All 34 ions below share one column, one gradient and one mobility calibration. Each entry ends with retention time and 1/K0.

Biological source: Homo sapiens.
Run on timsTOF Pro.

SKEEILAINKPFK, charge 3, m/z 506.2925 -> 1/K0 0.822, RT 41.9 min
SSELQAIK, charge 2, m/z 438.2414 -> 1/K0 0.798, RT 26.3 min
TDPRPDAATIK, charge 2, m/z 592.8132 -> 1/K0 0.889, RT 23.2 min
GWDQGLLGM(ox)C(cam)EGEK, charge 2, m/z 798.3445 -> 1/K0 1.010, RT 54.8 min
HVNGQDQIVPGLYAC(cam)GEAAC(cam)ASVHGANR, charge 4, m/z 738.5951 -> 1/K0 1.000, RT 53.4 min
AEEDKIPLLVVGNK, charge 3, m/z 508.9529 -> 1/K0 0.811, RT 57.9 min
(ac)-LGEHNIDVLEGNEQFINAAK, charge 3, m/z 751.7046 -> 1/K0 1.017, RT 72.2 min
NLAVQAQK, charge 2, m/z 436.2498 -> 1/K0 0.789, RT 17.8 min
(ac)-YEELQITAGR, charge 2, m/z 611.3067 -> 1/K0 0.906, RT 59.6 min
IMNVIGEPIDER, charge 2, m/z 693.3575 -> 1/K0 0.985, RT 56.9 min
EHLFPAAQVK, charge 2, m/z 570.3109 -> 1/K0 0.904, RT 35.1 min
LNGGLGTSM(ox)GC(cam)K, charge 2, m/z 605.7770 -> 1/K0 0.904, RT 21.7 min
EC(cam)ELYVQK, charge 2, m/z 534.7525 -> 1/K0 0.885, RT 29.3 min
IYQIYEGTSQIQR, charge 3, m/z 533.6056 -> 1/K0 0.844, RT 48.6 min
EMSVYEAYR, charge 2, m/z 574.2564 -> 1/K0 0.906, RT 41.0 min
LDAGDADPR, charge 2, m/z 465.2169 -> 1/K0 0.808, RT 23.2 min
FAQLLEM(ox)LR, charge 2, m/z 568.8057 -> 1/K0 0.891, RT 64.5 min
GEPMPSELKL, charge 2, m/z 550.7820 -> 1/K0 0.861, RT 56.5 min
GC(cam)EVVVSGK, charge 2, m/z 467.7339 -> 1/K0 0.810, RT 20.2 min
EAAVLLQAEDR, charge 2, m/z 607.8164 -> 1/K0 0.908, RT 42.9 min
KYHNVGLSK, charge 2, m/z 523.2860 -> 1/K0 0.840, RT 1.8 min
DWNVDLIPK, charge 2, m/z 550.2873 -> 1/K0 0.867, RT 72.0 min
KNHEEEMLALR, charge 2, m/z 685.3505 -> 1/K0 0.972, RT 29.9 min
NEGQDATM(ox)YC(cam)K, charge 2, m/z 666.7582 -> 1/K0 0.930, RT 18.4 min
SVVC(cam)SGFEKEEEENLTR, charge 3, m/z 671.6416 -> 1/K0 0.885, RT 45.4 min
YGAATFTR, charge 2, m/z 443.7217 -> 1/K0 0.785, RT 28.2 min
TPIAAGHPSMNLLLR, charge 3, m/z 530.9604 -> 1/K0 0.872, RT 57.4 min
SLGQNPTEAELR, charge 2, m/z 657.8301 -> 1/K0 0.957, RT 36.4 min
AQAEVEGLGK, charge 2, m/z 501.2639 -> 1/K0 0.817, RT 26.2 min
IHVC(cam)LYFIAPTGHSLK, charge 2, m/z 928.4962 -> 1/K0 1.164, RT 70.4 min
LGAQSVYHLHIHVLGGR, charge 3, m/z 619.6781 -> 1/K0 0.890, RT 48.7 min
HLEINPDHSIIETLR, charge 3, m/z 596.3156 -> 1/K0 0.851, RT 56.3 min
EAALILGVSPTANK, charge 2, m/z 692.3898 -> 1/K0 0.977, RT 57.6 min
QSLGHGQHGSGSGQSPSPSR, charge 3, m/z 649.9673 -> 1/K0 0.851, RT 3.9 min